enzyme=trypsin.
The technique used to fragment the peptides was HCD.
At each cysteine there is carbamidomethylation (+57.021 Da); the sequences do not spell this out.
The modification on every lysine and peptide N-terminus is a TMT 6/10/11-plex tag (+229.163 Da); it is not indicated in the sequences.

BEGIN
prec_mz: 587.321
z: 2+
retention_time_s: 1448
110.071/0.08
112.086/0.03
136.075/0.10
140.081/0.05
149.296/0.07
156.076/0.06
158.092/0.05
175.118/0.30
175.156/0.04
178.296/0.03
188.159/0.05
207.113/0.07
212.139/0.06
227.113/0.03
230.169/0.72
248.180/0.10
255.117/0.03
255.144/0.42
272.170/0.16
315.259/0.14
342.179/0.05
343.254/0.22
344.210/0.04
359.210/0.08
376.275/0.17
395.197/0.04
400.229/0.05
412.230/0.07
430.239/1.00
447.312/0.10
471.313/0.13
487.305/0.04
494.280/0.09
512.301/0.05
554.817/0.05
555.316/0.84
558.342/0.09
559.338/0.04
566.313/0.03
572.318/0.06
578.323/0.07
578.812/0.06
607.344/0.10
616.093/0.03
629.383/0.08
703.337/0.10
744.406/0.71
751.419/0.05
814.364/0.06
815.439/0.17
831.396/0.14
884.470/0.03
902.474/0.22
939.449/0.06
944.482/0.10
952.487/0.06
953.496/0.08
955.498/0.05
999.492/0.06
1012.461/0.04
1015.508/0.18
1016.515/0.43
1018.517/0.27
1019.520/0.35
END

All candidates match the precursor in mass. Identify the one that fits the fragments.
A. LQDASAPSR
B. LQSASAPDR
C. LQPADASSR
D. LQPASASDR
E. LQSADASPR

E

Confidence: 90%
Annotated peaks:
112.09 immonium R-NH3
158.09 y1-NH3
175.12 y1
207.11 y4-NH3^2
230.17 tag ion
255.14 y2-NH3
272.17 y2
315.26 a1
342.18 y3-NH3
343.25 b1
359.21 y3
412.23 y4-H2O
430.24 y4
471.31 b2
558.34 b3
578.32 precursor-H2O^2
578.81 precursor-NH3^2
629.38 b4
703.34 y7
744.41 b5
814.36 y8-NH3
815.44 b6
831.40 y8
884.47 b7-H2O
902.47 b7